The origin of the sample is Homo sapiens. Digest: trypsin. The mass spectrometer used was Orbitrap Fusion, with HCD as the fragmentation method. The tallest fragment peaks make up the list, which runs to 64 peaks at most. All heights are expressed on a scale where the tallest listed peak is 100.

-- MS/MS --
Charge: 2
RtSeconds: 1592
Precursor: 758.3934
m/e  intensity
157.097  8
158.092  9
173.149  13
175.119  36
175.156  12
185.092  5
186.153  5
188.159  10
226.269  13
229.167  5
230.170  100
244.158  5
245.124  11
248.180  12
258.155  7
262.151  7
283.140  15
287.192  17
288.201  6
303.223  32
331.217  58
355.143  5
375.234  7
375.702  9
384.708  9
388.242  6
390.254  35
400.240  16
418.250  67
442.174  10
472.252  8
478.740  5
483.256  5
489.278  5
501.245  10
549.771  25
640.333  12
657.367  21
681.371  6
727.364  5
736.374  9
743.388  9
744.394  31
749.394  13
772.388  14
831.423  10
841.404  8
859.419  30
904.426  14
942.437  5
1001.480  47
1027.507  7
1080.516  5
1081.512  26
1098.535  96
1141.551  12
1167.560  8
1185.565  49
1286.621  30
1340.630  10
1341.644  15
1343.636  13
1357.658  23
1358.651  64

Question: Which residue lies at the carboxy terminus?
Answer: R (arginine).

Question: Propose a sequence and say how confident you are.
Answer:
* [TMT6plex]-TSPPC[Carbamidomethyl]SPANLSR (almost certain, 99%)

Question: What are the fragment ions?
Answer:
230.170 → intact tag
1098.535 → y10
418.250 → b2
331.217 → b1
1185.565 → y11
1001.480 → y9
175.119 → y1
390.254 → a2
303.223 → a1
744.394 → y7
859.419 → b6
1081.512 → y10-NH3
549.771 → y10++
657.367 → y6
400.240 → b2-H2O
283.140 → internal PAN
772.388 → b5
904.426 → y8
749.394 → precursor-H2O++
1141.551 → b9
245.124 → y2-NH3
501.245 → y9++
831.423 → a6
442.174 → internal SPPC[Carbamidomethyl]
158.092 → y1-NH3
157.097 → internal SP-CO
1167.560 → y11-H2O
472.252 → y4-NH3
841.404 → b6-H2O
262.151 → y2
1027.507 → b8
375.234 → y3
355.143 → internal PPC[Carbamidomethyl]
1080.516 → y10-H2O
489.278 → y4
185.092 → internal SP
483.256 → internal PANLS

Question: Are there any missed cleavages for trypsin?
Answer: Count: 0.

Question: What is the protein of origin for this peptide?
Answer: Choline-phosphate cytidylyltransferase A (PCYT1A, P49585), residues 342 to 353.

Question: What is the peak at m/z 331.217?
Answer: The annotation at m/z 331.217 is b1, which stands for the first residue (T), charge 1+.

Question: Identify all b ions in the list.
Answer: b1, b2, b5, b6, b8 and b9.